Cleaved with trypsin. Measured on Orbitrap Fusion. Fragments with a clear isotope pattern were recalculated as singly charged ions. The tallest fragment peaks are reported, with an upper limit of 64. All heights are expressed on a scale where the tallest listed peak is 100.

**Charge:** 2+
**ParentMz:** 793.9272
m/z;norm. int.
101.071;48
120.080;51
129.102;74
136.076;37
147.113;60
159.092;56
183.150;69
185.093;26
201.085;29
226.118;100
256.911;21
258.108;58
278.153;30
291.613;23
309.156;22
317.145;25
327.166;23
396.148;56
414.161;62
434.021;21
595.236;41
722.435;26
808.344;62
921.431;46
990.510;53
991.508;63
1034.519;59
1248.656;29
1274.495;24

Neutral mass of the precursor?
Computed: 1585.840 Da. Method: (m/z − 1.00728) × 2.

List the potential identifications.
LPQTLLLNVSDDMK
Confidence: almost certain

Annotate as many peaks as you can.
y1+	147.113
y2+	278.153
y5+	595.236
y7+	808.344
y8+	921.431
y9+	1034.519
y11+	1248.656
y1-H2O+	129.102
a2+	183.150
internal-PQT-H2O	309.156
internal-PQT	327.166
imm(Q)	101.071

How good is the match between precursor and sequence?
The error is +0.8 ppm relative to the theoretical m/z of 793.9265.